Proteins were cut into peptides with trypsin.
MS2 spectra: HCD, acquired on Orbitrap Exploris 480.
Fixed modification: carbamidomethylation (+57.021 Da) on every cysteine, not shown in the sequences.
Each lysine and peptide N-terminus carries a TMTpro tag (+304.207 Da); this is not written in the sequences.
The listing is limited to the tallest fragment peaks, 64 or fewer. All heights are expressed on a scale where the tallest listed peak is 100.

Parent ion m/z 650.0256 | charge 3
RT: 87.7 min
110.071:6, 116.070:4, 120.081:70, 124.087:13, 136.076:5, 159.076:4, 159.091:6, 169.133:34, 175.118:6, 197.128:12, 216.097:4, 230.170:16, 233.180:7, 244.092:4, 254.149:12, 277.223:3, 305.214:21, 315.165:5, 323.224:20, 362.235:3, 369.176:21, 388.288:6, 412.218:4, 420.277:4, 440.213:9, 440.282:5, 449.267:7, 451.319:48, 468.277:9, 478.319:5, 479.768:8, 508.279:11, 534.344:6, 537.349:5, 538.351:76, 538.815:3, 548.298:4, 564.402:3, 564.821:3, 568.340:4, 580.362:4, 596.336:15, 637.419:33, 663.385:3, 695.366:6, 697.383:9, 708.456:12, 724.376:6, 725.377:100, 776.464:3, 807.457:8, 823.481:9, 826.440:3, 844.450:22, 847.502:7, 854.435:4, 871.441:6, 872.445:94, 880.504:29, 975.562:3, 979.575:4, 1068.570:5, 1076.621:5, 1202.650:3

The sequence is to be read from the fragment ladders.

A neutral mass of 1947.055 Da follows from the precursor at m/z 650.0256 with charge 3+.

y ions in order from the C-terminus, measured from water plus a proton (19.018):
y1 451.319: +432.301 = K(+304.21)
y2 538.351: +87.032 = S
y3 637.419: +99.068 = V
y4 708.456: +71.037 = A
y5 823.481: +115.025 = D
y6 880.504: +57.023 = G
y7 979.575: +99.071 = V
y8 1076.621: +97.046 = P
Last y ion to MH+: 871.44 = an unassigned stretch

The b series is read from the N-terminus and starts from a proton (1.007):
b1 362.235: +361.228 = G with the terminal +304.21
b2 449.267: +87.032 = S
b3 596.336: +147.069 = F
b4 725.377: +129.041 = E
b5 872.445: +147.068 = F
b7 1068.570: +196.125 = a gap that could be P + V

Match = GSFEFPVGDAVSK, mass (calc.) = 1947.060 Da.

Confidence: near certain, 99%
Assigned peaks: 120.081 -> imm. F, 169.133 -> internal PV-CO, 197.128 -> internal PV, 244.092 -> internal GDA, 254.149 -> internal PVG, 305.214 -> tag ion, 362.235 -> b1+, 369.176 -> internal PVGD, 440.213 -> internal PVGDA, 449.267 -> b2+, 451.319 -> y1+, 538.351 -> y2+, 538.815 -> y8++, 568.340 -> a3+, 596.336 -> b3+, 637.419 -> y3+, 697.383 -> a4+, 708.456 -> y4+, 725.377 -> b4+, 823.481 -> y5+, 844.450 -> a5+, 854.435 -> b5-H2O+, 872.445 -> b5+, 880.504 -> y6+, 979.575 -> y7+, 1068.570 -> b7+, 1076.621 -> y8+